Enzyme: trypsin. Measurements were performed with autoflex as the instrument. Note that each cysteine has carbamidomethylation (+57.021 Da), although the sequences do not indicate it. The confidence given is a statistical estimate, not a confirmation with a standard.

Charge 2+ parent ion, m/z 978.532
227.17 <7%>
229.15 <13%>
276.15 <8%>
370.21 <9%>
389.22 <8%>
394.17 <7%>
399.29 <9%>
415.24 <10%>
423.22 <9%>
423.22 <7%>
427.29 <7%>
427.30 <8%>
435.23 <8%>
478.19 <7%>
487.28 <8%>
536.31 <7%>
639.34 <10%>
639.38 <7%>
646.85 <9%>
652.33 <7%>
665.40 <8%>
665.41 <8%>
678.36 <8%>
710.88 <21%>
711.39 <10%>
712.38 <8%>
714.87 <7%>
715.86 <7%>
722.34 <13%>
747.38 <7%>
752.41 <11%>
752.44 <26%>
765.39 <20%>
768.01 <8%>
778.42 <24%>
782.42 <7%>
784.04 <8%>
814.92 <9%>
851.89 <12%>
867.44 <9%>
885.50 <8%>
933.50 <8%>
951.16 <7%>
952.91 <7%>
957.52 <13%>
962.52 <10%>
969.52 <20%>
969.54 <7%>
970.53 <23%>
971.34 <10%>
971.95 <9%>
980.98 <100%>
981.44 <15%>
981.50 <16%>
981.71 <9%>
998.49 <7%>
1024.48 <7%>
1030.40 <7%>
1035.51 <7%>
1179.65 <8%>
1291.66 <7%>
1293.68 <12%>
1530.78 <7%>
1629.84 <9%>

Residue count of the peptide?
17 residues long.

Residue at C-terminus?
The residue is lysine (K).

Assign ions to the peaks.
276.15 = y2 | 389.22 = internal-QLF | 399.29 = a4 | 423.22 = y3 | 427.29 = b4 | 536.31 = y4 | 646.85 = b12++ | 665.40 = b6 | 710.88 = b13++ | 714.87 = y12++ | 752.44 = b7 | 765.39 = y13++ | 778.42 = y6 | 814.92 = y14++ | 962.52 = y8 | 969.52 = parent-H2O++ | 1291.66 = y11

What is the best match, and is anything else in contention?
TLIVTHSNQALNQLFEK
Conf.: 99%

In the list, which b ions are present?
b4, b6, b7, b12 and b13.

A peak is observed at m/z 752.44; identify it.
m/z 752.44 = b7; the first 7 residues (TLIVTHS), charge 1+.